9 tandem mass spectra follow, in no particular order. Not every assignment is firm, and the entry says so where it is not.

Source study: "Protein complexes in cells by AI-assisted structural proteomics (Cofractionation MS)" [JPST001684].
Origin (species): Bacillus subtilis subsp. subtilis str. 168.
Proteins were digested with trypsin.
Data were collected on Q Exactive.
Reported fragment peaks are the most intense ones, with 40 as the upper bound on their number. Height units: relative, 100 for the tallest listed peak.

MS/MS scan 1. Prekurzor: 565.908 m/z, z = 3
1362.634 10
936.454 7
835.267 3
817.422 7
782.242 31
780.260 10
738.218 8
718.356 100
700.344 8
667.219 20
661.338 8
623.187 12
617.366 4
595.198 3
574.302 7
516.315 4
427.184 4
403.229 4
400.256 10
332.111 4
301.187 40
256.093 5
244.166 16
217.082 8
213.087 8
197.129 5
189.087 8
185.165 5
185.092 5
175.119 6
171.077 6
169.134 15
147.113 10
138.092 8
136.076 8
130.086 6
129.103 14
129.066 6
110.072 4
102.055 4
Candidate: TDDPDVDPVGSC(+71.04)VGPK + an aluminium ion in place of three protons (+23.958 Da) (site open) - low, 40%
What each peak is: {"147.113": "y1", "244.166": "y2", "301.187": "y3", "400.256": "y4", "574.302": "y5", "661.338": "y6", "718.356": "y7", "817.422": "y8", "217.082": "b2", "332.111": "b3", "667.219": "b6", "782.242": "b7", "129.103": "y1-H2O", "130.086": "y1-NH3", "700.344": "y7-H2O", "189.087": "a2", "169.134": "int PV-CO", "185.092": "int DP-CO", "197.129": "int PV", "213.087": "int DP"}

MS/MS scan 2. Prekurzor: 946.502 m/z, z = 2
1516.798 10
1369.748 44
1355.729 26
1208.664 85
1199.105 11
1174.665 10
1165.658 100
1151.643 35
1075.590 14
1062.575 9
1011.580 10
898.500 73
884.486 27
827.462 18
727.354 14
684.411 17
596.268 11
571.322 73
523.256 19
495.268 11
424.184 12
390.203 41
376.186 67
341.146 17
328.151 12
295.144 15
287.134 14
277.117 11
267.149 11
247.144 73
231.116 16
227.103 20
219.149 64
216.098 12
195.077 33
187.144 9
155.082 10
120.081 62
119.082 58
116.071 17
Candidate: unassigned

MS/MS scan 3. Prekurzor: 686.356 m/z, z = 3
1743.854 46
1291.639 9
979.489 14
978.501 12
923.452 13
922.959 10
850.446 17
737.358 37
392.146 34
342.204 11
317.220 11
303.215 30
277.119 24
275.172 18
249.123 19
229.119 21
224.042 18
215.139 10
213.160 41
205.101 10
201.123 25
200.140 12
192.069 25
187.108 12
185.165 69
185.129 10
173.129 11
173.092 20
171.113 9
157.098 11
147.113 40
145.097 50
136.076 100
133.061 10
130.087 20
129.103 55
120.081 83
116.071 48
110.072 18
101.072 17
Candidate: VLTPYRLEQLN(-17.03)GDEEGIK - very low, 25% / VLTPYRLEQ(-17.03)LNGDEEGIK - very low, 10%
Same sequence; the site is what is uncertain.
What each peak is (first sequence): {"147.113": "y1", "317.220": "y3", "1743.854": "y15", "922.959": "y16(2+)", "979.489": "y17(2+)", "213.160": "b2", "129.103": "y1-H2O", "130.087": "y1-NH3", "185.165": "a2", "101.072": "imm Q", "136.076": "imm Y", "923.452": "y16(2+) isotope"}

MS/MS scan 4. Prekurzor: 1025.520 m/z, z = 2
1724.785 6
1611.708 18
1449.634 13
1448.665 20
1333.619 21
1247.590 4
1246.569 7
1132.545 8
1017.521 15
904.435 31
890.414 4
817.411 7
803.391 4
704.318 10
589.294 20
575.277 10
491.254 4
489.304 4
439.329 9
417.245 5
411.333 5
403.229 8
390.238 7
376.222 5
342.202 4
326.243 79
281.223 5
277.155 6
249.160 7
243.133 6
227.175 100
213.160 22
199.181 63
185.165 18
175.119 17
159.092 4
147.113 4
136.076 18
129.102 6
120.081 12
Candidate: no peptide assigned

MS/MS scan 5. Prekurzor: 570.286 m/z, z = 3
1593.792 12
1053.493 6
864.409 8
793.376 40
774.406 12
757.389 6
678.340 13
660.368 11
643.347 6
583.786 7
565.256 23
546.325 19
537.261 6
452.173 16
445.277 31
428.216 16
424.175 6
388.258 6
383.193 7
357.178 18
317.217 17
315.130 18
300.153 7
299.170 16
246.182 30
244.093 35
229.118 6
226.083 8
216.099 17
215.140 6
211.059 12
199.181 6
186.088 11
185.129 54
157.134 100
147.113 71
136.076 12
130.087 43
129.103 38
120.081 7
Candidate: LANEILDAANNTGAAVK with an aluminium ion in place of three protons (+23.958 Da); the site is not settled - high, 90%
Protein match: Small ribosomal subunit protein uS7 (rpsG, P21469)
Protein positions: 120-136
Protein's organism: Bacillus subtilis
What each peak is: {"147.113": "y1", "246.182": "y2", "317.217": "y3", "388.258": "y4", "445.277": "y5", "546.325": "y6", "660.368": "y7", "774.406": "y8", "185.129": "b2", "299.170": "b3", "452.173": "b4", "565.256": "b5", "678.340": "b6", "793.376": "b7", "864.409": "b8", "129.103": "y1-H2O", "130.087": "y1-NH3", "643.347": "y7-NH3", "757.389": "y8-NH3", "157.134": "a2", "424.175": "a4", "537.261": "a5", "186.088": "int AN", "216.099": "int NT", "229.118": "int LD", "300.153": "int LDA"}

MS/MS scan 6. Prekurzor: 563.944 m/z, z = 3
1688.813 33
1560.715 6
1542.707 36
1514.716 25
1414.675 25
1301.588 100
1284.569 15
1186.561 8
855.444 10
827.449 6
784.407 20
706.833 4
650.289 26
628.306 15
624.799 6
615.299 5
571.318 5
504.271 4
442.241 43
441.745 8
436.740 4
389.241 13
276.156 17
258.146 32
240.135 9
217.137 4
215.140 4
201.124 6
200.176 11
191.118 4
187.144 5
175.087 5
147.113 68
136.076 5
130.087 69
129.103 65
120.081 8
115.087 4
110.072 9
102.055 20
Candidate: RAVDADRAW(+15.99)EDLEK - moderate, 75%
What each peak is: {"147.113": "y1", "276.156": "y2", "389.241": "y3", "504.271": "y4", "624.799": "y10(2+)", "442.241": "b4", "628.306": "b6", "784.407": "b7", "855.444": "b8", "1186.561": "b10", "1301.588": "b11", "1414.675": "b12", "129.103": "y1-H2O", "130.087": "y1-NH3", "258.146": "y2-H2O", "615.299": "y5-H2O", "1284.569": "b11-NH3", "827.449": "a8", "102.055": "imm E"}

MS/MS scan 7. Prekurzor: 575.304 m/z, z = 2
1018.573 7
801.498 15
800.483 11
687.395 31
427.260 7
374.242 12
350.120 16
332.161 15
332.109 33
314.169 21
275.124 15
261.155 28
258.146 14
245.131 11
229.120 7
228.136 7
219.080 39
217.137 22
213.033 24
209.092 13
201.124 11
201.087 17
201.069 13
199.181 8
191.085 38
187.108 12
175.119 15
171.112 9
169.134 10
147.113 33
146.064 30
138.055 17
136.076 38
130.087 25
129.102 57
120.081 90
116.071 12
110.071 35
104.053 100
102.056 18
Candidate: MSMLIGE(+14.02)LNK - high, 85%
Protein match: UPF0342 protein YheA (yheA, O07542)
Protein positions: 93-102
Protein's organism: Bacillus subtilis
What each peak is: {"147.113": "y1", "261.155": "y2", "374.242": "y3", "687.395": "y6", "800.483": "y7", "1018.573": "y9", "219.080": "b2", "350.120": "b3", "129.102": "y1-H2O", "130.087": "y1-NH3", "201.069": "b2-H2O", "332.109": "b3-H2O", "191.085": "a2", "171.112": "int IG", "201.087": "int GE(+14.02)", "217.137": "int ML-CO", "228.136": "int LN", "245.131": "int ML", "314.169": "int IGE(+14.02)", "104.053": "imm M"}

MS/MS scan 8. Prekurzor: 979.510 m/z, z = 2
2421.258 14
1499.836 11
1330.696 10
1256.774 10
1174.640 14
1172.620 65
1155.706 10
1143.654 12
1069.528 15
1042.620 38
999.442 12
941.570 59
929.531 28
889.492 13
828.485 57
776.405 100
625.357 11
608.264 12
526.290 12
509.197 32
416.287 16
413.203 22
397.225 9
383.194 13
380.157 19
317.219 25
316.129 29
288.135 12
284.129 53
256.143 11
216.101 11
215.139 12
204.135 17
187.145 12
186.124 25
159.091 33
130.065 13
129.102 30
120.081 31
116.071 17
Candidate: WEE(+14.02)GGETLTPSLDLVGKI - very low, 35%
What each peak is: {"317.219": "y3", "416.287": "y4", "941.570": "y9", "1042.620": "y10", "1155.706": "y11", "1499.836": "y15", "316.129": "b2", "999.442": "b9-H2O", "288.135": "a2", "413.203": "int PSLD", "526.290": "int PSLDL", "625.357": "int PSLDLV", "159.091": "imm W"}

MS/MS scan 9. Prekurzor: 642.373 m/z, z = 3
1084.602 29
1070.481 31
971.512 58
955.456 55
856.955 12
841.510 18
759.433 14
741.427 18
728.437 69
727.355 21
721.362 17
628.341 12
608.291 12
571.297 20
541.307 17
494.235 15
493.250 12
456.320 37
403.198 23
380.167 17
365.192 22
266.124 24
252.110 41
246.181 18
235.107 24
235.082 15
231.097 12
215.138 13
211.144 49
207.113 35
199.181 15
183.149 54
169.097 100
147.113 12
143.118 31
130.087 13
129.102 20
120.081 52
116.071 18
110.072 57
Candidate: VRVAN(+0.98)SITELIGNTPIVK - high, 95%
Protein match: Cysteine synthase (cysK, P37887)
Protein positions: 2-19
Protein's organism: Bacillus subtilis
What each peak is: {"147.113": "y1", "246.181": "y2", "456.320": "y4", "728.437": "y7", "841.510": "y8", "541.307": "b5", "628.341": "b6", "741.427": "b7", "971.512": "b9", "1084.602": "b10", "129.102": "y1-H2O", "130.087": "y1-NH3"}